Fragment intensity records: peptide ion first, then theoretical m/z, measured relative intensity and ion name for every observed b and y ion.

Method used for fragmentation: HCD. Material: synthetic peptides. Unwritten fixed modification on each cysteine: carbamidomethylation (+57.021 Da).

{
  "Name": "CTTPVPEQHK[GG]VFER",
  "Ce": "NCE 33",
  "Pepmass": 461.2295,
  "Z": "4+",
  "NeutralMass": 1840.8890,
  "peaks": [[175.119,0.29,"y1"],[262.086,0.15,"b2"],[304.162,0.07,"y2"],[363.133,0.21,"b3"],[428.555,0.18,"y9+++"],[451.230,0.20,"y3"],[460.186,0.08,"b4"],[465.251,0.10,"y6++"],[529.281,0.17,"y7++"],[550.298,0.27,"y4"],[593.802,0.09,"y8++"],[642.328,1.00,"y9++"],[792.436,0.25,"y5"],[929.495,0.22,"y6"],[1057.554,0.14,"y7"],[1186.596,0.05,"y8"]]
}

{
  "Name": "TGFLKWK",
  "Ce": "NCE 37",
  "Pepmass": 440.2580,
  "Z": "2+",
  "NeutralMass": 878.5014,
  "peaks": [[147.113,0.23,"y1"],[159.076,0.36,"b2"],[287.689,0.04,"y4++"],[306.145,0.23,"b3"],[333.192,1.00,"y2"],[361.223,0.12,"y5++"],[389.734,0.11,"y6++"],[419.229,0.01,"b4"],[461.287,0.39,"y3"],[574.371,0.39,"y4"],[721.440,0.10,"y5"],[733.403,0.02,"b6"],[778.461,0.12,"y6"]]
}

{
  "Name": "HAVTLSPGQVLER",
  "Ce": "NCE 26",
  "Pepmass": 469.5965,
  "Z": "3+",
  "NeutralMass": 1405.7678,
  "peaks": [[175.119,0.12,"y1"],[209.103,0.13,"b2"],[304.162,0.09,"y2"],[305.171,0.05,"b6++"],[308.172,0.10,"b3"],[382.208,0.06,"b8++"],[399.727,1.00,"y7++"],[409.219,0.32,"b4"],[417.246,0.41,"y3"],[443.243,0.05,"y8++"],[516.314,0.39,"y4"],[522.303,0.32,"b5"],[609.336,0.45,"b6"],[644.373,0.25,"y5"],[701.394,0.47,"y6"],[763.410,0.04,"b8"],[798.447,0.49,"y7"],[885.479,0.02,"y8"],[891.468,0.10,"b9"]]
}

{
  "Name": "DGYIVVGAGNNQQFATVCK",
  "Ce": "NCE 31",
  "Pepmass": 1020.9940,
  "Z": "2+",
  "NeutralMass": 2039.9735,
  "peaks": [[147.113,0.05,"y1"],[307.143,0.35,"y2"],[336.119,1.00,"b3"],[406.212,0.10,"y3"],[449.203,0.53,"b4"],[507.260,0.19,"y4"],[548.271,0.26,"b5"],[578.297,0.19,"y5"],[605.288,0.02,"y10++"],[647.340,0.03,"b6"],[704.361,0.03,"b7"],[725.365,0.16,"y6"],[747.362,0.09,"y14++"],[853.424,0.09,"y7"],[946.463,0.03,"b10"],[963.481,0.03,"y18++"],[981.482,0.05,"y8"],[1095.525,0.06,"y9"],[1209.568,0.03,"y10"],[1266.590,0.18,"y11"],[1337.627,0.08,"y12"],[1394.648,0.34,"y13"],[1493.717,0.17,"y14"],[1592.785,0.06,"y15"]]
}

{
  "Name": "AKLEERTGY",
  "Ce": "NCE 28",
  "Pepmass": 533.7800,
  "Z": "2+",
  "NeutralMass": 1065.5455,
  "peaks": [[182.081,0.03,"y1"],[200.139,0.32,"b2"],[239.103,0.01,"y2"],[313.223,0.09,"b3"],[434.214,0.02,"y7++"],[442.266,0.04,"b4"],[443.243,0.03,"b8++"],[496.251,0.04,"y4"],[498.261,0.22,"y8++"],[625.294,0.15,"y5"],[727.410,0.03,"b6"],[754.337,0.39,"y6"],[867.421,1.00,"y7"]]
}

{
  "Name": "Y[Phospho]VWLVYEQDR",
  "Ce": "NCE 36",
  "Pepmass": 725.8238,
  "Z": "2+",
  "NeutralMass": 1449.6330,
  "peaks": [[175.119,0.36,"y1"],[290.146,0.03,"y2"],[343.105,0.25,"b2"],[418.204,0.12,"y3"],[529.185,0.73,"b3"],[547.247,0.16,"y4"],[642.269,0.10,"b4"],[710.310,0.87,"y5"],[809.379,1.00,"y6"],[922.463,0.61,"y7"],[1108.542,0.42,"y8"]]
}